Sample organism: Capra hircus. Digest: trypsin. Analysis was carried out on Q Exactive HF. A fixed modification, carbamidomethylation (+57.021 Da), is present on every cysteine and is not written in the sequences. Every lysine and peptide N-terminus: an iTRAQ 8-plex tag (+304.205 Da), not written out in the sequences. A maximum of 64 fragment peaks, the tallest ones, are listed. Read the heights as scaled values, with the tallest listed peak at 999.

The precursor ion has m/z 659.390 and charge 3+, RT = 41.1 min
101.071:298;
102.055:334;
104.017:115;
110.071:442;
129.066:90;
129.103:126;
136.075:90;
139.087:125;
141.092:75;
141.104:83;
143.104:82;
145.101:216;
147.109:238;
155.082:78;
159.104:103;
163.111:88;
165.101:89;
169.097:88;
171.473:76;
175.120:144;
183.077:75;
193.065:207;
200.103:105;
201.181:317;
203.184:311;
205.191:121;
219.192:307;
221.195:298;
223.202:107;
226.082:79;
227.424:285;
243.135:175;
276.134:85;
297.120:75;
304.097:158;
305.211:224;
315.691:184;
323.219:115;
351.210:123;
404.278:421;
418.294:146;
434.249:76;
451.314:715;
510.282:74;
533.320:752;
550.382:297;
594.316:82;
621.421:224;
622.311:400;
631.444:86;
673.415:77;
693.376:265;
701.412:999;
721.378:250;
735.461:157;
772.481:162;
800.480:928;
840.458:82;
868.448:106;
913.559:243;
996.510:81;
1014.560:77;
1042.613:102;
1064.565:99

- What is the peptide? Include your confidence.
  * VEPAVIEAQNAVK - near certain

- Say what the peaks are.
  101.07 -> immonium Q, 102.06 -> immonium E, 305.21 -> tag ion, 404.28 -> b(1), 451.31 -> y(1), 533.32 -> b(2), 550.38 -> y(2), 621.42 -> y(3), 673.42 -> a(4), 701.41 -> b(4), 735.46 -> y(4), 772.48 -> a(5), 800.48 -> b(5), 913.56 -> b(6), 1042.61 -> b(7)

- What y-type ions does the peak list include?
  y1, y2, y3 and y4.